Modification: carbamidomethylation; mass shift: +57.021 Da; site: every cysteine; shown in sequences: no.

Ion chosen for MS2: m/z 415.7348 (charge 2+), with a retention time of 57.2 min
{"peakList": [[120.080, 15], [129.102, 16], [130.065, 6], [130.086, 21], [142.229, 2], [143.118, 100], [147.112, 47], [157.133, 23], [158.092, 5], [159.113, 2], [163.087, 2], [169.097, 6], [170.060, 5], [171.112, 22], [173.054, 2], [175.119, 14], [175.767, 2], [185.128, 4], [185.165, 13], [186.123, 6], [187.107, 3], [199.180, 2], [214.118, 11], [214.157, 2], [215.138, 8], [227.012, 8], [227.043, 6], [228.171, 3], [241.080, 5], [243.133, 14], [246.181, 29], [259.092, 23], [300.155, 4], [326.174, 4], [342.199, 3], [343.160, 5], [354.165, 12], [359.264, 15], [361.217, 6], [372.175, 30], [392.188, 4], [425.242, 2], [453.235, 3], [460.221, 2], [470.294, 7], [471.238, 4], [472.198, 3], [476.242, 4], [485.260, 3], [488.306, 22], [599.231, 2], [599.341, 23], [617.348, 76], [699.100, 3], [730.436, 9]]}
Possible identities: {"(carb)-GLEELVK": "strong, 85%", "something else": "very weak, 15%"}
PTMs: carbamylation on the N-terminus | Chemical formula: C36H63N9O13 | Precursor error: +0.6 ppm | Bond coverage: 6 of 6 | Source protein: Filamin-B (FLNB, O75369) | Organism: Homo sapiens | Stretches of unproven order: none
What each peak is: 617.348 (y5); 147.112 (y1); 372.175 (int LEE); 246.181 (y2); 599.341 (y5-H2O); 259.092 (int EE); 488.306 (y4); 130.086 (y1-NH3); 129.102 (y1-H2O); 359.264 (y3); 243.133 (int LE); 354.165 (int LEE-H2O); 214.118 (b2); 730.436 (y6); 215.138 (int LE-CO); 470.294 (y4-H2O); 186.123 (a2); 241.080 (int EE-H2O); 343.160 (b3); 472.198 (b4); 228.171 (y2-H2O); 342.199 (int ELV); 485.260 (int LEEL)

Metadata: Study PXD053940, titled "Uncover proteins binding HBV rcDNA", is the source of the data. The specimen is from Homo sapiens. Sample details: strain: HepG2-NTCP-K7; material: cell extract; time: 5 min; extract: streptavidin bead pull-down, urea elution. The proteins had been digested by trypsin. Tandem mass spectra were obtained on Orbitrap Exploris 480 by means of HCD fragmentation.